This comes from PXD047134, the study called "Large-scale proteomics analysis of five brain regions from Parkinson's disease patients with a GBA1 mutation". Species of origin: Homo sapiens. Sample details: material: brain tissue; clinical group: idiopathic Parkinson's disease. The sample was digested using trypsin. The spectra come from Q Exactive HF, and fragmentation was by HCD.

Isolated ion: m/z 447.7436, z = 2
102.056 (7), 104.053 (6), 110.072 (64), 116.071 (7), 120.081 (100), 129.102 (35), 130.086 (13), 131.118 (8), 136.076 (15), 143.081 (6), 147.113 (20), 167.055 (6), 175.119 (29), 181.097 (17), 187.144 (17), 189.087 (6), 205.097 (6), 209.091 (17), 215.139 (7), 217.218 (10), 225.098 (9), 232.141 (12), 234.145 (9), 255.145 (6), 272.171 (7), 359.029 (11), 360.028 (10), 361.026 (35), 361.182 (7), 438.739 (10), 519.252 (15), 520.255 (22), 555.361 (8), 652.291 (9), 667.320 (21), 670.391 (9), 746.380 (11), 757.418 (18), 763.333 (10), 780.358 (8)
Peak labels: y1 +R (175.119), y2 +P (272.171), y5 +VAL (555.361), y6 +D (670.391), y7 +S (757.418), b2 +HS (225.098), y2-NH3 (255.145), parent-H2O²⁺ (438.739), imm(H) (110.072)
Peptide: HSDVALPR
Match probability: 0.99
Modifications: none; Monoisotopic mass: 893.4719 Da; Mass error: +0.8 ppm; Explained intensity: 25%; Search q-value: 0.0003; Protein match: Regulating synaptic membrane exocytosis protein 1 (RIMS1, Q86UR5); Position in protein: 390-397; Species: Homo sapiens; Neutral mass: 893.473 Da